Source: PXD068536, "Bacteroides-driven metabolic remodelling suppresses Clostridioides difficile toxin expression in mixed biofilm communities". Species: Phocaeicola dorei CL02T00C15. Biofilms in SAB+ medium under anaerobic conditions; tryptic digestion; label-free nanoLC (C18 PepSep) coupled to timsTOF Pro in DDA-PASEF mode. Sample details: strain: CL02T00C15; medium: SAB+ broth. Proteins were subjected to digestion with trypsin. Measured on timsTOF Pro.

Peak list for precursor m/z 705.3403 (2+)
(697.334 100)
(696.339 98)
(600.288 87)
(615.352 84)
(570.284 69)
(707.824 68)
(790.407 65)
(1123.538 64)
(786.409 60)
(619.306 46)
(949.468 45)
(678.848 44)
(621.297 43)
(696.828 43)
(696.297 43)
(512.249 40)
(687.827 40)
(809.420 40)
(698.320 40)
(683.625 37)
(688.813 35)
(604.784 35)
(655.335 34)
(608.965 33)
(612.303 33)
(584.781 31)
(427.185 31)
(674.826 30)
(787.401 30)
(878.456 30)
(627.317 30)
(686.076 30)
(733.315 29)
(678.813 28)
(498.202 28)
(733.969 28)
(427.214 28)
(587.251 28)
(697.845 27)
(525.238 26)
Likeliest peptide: ANTSSYGNPEITR [very likely, 90%]
PTMs: none; Calculated mass: 1408.6583 Da; Precursor mass error: +5.5 ppm; Cleavages seen: 4 of 12; Species: Phocaeicola dorei; Order taken from the database: A1-T3, G7-N8, P9-R13
Assignments: 615.352 (y5), 696.339 (p-H2O(2+)), 696.828 (p-NH3(2+)), 786.409 (y7), 949.468 (y8), 1123.538 (y10)